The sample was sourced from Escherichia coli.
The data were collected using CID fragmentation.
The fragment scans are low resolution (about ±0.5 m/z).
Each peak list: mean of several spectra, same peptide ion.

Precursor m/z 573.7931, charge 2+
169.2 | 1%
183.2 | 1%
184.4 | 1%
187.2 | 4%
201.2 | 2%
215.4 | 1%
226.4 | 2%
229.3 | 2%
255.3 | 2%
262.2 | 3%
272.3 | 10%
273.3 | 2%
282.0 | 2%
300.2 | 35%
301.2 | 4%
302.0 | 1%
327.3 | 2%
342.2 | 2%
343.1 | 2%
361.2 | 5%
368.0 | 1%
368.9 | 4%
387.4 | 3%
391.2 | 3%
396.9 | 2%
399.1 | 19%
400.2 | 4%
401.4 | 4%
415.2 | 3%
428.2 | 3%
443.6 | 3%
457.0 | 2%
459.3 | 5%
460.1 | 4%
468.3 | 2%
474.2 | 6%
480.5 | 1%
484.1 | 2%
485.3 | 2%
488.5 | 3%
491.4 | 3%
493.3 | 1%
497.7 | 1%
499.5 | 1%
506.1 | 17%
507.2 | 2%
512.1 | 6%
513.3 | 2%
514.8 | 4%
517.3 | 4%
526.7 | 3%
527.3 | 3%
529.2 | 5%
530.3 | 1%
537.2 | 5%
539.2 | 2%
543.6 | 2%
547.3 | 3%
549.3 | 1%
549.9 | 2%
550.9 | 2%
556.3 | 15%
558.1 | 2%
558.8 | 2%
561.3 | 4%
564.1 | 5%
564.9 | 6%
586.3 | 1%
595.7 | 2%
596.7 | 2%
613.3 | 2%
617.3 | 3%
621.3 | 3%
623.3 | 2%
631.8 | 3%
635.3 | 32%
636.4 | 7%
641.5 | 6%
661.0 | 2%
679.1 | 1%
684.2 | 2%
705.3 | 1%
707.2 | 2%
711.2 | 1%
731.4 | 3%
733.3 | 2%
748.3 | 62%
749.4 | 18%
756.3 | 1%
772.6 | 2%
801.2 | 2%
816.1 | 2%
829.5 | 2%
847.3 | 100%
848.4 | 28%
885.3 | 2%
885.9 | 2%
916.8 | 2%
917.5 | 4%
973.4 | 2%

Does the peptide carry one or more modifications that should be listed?
Nope.

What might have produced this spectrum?
LWVLEDESR, 0.99

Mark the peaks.
262.2 → y2+
272.3 → a2+
282.0 → b2-H2O+
300.2 → b2+
391.2 → y3+
399.1 → b3+
400.2 → b3+ M+1
506.1 → y4+
507.2 → y4+ M+1
617.3 → y5-H2O+
635.3 → y5+
636.4 → y5+ M+1
748.3 → y6+
749.4 → y6+ M+1
847.3 → y7+
848.4 → y7+ M+1

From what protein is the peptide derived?
tRNA 2-selenouridine synthase (selU, P33667), residues 211 to 219.

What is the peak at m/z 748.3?
The m/z 748.3 peak is y6+, meaning the last 6 residues (LEDESR), charge 1+.